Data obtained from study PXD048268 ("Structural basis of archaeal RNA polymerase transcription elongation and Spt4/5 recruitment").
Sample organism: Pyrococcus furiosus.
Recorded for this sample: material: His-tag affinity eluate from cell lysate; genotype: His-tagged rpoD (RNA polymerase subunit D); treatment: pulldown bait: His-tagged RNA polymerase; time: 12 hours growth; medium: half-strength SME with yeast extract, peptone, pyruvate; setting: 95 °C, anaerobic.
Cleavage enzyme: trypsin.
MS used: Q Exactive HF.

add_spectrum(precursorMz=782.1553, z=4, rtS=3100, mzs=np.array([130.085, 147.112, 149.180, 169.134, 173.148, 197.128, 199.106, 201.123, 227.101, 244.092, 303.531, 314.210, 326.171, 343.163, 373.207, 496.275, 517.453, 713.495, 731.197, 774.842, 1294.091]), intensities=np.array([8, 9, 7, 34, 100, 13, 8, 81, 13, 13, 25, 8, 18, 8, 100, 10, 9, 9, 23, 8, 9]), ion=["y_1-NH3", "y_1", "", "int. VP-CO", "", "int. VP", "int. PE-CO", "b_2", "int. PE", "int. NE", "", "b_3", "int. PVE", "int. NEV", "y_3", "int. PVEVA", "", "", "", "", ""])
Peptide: TVISPDPM[Oxidation]ISINEVGVPVEVAM[Oxidation]ELTVPEK - 60%